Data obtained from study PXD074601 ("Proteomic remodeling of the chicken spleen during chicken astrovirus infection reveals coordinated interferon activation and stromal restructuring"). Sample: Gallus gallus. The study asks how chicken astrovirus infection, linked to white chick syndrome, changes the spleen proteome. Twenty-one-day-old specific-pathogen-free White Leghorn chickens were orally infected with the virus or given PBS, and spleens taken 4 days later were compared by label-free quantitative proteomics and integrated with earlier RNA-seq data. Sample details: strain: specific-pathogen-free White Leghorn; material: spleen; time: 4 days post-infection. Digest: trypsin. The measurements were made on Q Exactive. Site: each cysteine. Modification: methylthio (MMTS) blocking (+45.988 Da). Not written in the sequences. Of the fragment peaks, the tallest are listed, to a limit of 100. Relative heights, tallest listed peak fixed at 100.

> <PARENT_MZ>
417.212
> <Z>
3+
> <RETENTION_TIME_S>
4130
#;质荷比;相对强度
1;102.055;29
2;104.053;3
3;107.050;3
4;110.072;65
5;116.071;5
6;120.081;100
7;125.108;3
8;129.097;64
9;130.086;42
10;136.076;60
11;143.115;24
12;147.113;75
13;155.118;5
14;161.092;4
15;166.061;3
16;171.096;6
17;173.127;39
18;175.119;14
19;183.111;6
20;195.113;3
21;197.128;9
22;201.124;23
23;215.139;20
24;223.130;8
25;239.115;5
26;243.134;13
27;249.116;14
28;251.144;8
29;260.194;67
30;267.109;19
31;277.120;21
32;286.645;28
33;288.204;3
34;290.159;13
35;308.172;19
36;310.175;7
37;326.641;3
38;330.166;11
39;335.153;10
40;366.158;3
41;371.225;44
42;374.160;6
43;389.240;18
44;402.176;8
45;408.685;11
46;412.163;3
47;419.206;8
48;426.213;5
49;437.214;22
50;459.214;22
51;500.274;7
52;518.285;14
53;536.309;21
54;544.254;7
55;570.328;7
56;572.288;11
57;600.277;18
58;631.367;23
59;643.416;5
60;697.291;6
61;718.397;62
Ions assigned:
immonium E: 102.055
immonium H: 110.072
immonium F: 120.081
y1-NH3: 130.086
immonium Y: 136.076
y1: 147.113
EI-CO internal: 215.139
HE-CO internal: 239.115
EI internal: 243.134
y2: 260.194
HE internal: 267.109
FE internal: 277.120
b3-H2O: 290.159
b3: 308.172
y3-H2O: 371.225
y3: 389.240
b4-H2O: 419.206
b4: 437.214
y4: 536.309
b5: 600.277
b6-NH3: 697.291
Suggested sequence: GIHEYNFEIK (confidence 99%)
Modifications: none
Elemental formula: C58H84N14O17
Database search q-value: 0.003
Taxon: Gallus gallus
Neutral mass: 1248.614 Da
Stretches of unproven order: G1-H3